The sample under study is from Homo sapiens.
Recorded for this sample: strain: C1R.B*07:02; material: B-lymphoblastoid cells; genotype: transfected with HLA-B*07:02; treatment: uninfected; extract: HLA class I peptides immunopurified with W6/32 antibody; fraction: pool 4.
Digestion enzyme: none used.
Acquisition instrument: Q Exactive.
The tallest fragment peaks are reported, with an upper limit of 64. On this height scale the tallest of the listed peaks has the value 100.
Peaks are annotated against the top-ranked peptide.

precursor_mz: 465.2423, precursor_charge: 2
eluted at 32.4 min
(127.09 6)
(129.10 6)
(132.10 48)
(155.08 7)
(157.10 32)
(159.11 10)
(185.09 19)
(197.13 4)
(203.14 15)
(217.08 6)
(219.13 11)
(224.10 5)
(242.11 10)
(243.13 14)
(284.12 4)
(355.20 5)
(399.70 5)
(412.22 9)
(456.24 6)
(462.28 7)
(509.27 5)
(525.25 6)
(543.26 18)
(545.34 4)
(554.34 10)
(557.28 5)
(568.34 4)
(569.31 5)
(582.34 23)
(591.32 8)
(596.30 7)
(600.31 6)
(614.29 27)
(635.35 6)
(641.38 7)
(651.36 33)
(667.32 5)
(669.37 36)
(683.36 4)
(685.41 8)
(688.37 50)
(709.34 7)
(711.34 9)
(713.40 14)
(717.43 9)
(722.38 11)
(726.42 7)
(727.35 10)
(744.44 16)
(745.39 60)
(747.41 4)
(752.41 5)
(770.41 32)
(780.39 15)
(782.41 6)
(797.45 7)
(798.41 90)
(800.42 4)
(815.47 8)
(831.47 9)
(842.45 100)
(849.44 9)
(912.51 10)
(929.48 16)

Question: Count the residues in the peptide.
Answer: 9 residues in total.

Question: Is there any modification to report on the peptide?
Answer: No, none.

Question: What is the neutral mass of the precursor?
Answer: First m/z − 1.00728, then × 2: 928.470 Da.

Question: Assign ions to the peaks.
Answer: 132.10: y1 +L; 203.14: y2 +A; 462.28: y4 +KM; 591.32: y5 +E; 688.37: y6 +P; 745.39: y7 +G; 842.45: y8 +P; 185.09: b2 +SP; 242.11: b3 +G; 727.35: b7; 224.10: b3-H2O; 709.34: b7-H2O; 157.10: a2; 456.24: parent-H2O^2; 929.48: parent; 284.12: int(GPE); 355.20: int(PEK); 412.22: int(GPEK); 509.27: int(PGPEK); 557.28: int(PEKMA)

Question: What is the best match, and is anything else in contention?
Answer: SPGPEKMAL, 0.99

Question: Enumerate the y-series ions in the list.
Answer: y1, y2, y4, y5, y6, y7 and y8.

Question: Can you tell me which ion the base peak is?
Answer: The ion y8 gives the peak at m/z 842.45; it corresponds to the last 8 residues (PGPEKMAL), charge 1+.

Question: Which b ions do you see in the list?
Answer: b2, b3 and b7.

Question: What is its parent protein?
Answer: SAM and SH3 domain-containing protein 3 (SASH3, O75995), residues 120 to 128.